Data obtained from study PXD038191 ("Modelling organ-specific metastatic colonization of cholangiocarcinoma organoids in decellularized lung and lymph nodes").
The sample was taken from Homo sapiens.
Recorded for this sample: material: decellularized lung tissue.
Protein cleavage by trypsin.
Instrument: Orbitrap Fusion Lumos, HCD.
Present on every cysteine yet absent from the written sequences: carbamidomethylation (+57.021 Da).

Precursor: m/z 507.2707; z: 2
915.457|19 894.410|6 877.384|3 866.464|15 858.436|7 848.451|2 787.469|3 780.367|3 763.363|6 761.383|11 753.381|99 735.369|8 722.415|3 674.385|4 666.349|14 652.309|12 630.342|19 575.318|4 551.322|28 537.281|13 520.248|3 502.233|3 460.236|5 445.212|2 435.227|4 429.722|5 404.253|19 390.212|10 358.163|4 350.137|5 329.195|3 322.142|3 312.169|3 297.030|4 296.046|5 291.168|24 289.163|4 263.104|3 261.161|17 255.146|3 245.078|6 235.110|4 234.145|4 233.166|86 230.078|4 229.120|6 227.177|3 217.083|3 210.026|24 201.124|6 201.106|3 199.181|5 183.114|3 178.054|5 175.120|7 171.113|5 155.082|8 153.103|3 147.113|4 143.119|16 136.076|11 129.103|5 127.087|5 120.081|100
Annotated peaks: y1 at 147.113; y2 at 234.145; y3 at 291.168; y4 at 404.253; y5 at 551.322; y6 at 666.349; y7 at 753.381; y8 at 866.464; b2 at 261.161; y1-H2O at 129.103; y7-H2O at 735.369; y8-H2O at 848.451; b4-H2O at 445.212; b7-NH3 at 763.363; a2 at 233.166; int. LG-CO at 143.119; int. LG at 171.113; int. LS-H2O at 183.114; int. LS at 201.124; int. N(+0.98)F-CO at 235.110; int. N(+0.98)F at 263.104; int. SN(+0.98)F at 350.137; imm F at 120.081
Rank 1: FLSN(+0.98)FLGSK (confidence 0.99)
Modifications: deamidation on N4
Calculated mass: 1012.5229 Da
Precursor error: +3.8 ppm
Share of listed intensity explained: 65%
From protein: Protein Wnt-9b (WNT9B, O14905)
Organism: Homo sapiens
Observed mass: 1012.527 Da